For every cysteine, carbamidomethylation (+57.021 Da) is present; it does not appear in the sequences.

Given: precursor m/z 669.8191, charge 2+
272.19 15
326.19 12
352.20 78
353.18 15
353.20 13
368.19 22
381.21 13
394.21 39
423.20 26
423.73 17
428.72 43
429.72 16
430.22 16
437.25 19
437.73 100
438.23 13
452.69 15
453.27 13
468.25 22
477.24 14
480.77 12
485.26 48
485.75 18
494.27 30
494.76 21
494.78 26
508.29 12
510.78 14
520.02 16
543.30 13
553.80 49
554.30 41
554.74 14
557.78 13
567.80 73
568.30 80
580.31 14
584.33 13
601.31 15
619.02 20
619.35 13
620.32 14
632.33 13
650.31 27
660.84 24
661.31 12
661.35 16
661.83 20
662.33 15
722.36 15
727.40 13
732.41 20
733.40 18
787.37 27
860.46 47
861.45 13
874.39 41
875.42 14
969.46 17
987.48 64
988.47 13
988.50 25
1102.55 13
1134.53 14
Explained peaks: 352.20 y2, 584.33 y10++, 423.20 b5, 650.31 b7, 787.37 b8, 394.21 b8++, 874.39 b9, 437.73 b9++, 987.48 b10, 494.27 b10++, 1134.53 b11, 567.80 b11++, 632.33 b7-H2O, 969.46 b10-H2O, 508.29 a6, 660.84 p-H2O++, 353.18 y2 isotope, 875.42 b9 isotope, 988.47 b10 isotope
Match: NGGGHINHSIFW (99%)
Modifications: none | Elemental formula: C61H83N19O16 | Precursor error: -2.1 ppm | Matched intensity: 41% | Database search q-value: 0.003 | From protein: Superoxide dismutase [Mn], mitochondrial (SOD2, P04179) | Residues: 91-102 | Observed mass: 1337.624 Da | Order not fixed by the main ion series: N1-G2, G3-H5, I6-N7

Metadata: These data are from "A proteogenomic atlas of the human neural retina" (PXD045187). The sample is from Homo sapiens. Conditions of this sample: material: neural retina; clinical group: healthy (no visual impairment). Enzyme: chymotrypsin. Measured on timsTOF Pro 2. Fragment tolerance: 0.5 m/z.